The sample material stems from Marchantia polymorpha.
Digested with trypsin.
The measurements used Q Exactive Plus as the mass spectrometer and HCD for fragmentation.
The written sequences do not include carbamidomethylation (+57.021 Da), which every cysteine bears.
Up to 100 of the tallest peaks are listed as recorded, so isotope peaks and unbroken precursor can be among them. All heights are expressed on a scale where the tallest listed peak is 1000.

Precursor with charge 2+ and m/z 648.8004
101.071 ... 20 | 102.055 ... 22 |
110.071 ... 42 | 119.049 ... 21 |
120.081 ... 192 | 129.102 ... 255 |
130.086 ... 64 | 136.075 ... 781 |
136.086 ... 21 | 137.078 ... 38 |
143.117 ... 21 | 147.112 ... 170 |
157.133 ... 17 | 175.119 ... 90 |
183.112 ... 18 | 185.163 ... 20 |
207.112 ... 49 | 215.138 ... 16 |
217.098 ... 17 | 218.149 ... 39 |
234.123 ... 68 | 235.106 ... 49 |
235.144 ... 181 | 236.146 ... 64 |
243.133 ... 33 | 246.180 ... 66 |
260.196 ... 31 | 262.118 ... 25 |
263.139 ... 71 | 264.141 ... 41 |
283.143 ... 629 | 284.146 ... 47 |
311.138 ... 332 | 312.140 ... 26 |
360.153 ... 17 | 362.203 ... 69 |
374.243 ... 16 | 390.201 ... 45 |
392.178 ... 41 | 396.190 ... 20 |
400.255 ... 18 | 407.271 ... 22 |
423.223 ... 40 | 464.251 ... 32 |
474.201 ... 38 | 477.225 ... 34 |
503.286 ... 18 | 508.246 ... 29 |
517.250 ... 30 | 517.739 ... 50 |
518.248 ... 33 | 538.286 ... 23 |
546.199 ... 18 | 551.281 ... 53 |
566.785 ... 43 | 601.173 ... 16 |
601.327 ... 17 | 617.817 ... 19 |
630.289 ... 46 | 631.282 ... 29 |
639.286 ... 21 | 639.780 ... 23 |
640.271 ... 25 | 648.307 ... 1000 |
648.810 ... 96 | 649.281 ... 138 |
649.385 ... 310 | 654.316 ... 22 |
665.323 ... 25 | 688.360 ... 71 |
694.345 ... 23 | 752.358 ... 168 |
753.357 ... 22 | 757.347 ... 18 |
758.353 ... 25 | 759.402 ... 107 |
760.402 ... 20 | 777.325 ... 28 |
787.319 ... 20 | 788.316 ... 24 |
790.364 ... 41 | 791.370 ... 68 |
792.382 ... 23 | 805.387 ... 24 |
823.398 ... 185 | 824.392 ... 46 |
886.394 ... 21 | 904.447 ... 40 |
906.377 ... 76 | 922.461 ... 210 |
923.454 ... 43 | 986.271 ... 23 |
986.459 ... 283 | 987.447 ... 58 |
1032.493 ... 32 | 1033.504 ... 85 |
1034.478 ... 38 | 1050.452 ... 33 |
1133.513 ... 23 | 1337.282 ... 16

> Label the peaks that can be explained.
147.112: y1 | 260.196: y2 | 464.251: y4 | 551.281: y5 | 665.323: y6 | 752.358: y7 | 823.398: y8 | 986.459: y9 | 311.138: b2 | 474.201: b3 | 129.102: y1-H2O | 130.086: y1-NH3 | 390.201: y3-NH3 | 400.255: y4-CH4SO | 601.327: y6-CH4SO | 688.360: y7-CH4SO | 759.402: y8-CH4SO | 805.387: y8-H2O | 922.461: y9-CH4SO | 283.143: a2 | 207.112: YA-CO internal | 235.106: YA internal | 360.153: ASNS internal | 120.081: Imm-F | 136.075: Imm-Y | 137.078: Imm-Y 13C | 284.146: a2 13C | 312.140: b2 13C | 753.357: y7 13C | 760.402: y8-CH4SO 13C

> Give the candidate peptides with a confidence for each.
- YFYASNSGM[Oxidation]LK | 99%